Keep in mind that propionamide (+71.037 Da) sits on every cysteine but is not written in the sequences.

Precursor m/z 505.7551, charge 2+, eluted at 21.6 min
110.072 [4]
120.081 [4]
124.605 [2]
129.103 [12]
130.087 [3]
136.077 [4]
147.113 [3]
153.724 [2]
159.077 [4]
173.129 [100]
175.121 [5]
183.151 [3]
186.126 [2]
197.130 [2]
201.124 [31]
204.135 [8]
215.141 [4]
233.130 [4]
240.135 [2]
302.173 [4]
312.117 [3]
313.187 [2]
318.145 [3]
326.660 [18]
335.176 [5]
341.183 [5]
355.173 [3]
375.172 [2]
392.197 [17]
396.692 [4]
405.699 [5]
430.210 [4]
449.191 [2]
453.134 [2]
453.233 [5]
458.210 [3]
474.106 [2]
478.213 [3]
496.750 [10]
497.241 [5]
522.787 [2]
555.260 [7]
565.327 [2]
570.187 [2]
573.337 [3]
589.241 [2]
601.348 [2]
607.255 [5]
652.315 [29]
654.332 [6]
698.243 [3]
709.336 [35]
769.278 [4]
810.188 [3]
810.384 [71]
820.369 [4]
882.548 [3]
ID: SLTGPYGMGK, firm
Theoretical neutral mass: 1009.4903 Da | Error: +5.3 ppm | Bond coverage: 8 of 9 | Source protein: ATP-binding protein (SAMN02745219_01082, A0A1M6E0A6) | Position in protein: 58-67 | Measured neutral mass: 1009.496 Da | Specificity: one end was not made by the enzyme | Order taken from the database: S1-L2
Fragment annotation:
173.129	a2+
810.384	y8+
709.336	y7+
201.124	b2+
652.315	y6+
326.660	y6++
392.197	y4+
129.103	y1-H2O+
496.750	parent-H2O++
204.135	y2+
555.260	y5+
335.176	y3+
453.233	y9-H2O++
497.241	parent-NH3++
341.183	b4-H2O+
405.699	y8++
396.692	y8-H2O++
215.141	LT internal
302.173	b3+
159.077	TG internal
136.077	immonium Y
318.145	GPY internal
147.113	y1+
130.087	y1-NH3+
355.173	y7++
449.191	PYGM internal
197.130	LT-H2O internal
375.172	y4-NH3+
186.126	y2-H2O+

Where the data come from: The specimen is from Desulfofundulus sp. TPOSR. Sample conditions: strain: TPOSR (DSM 110707); genome: GCF_011393055.1; material: cells; treatment: lactate (20 mM) as electron donor; time: mid-exponential phase. For digestion, trypsin was used. Spectra were recorded on Orbitrap Exploris 480 using HCD fragmentation.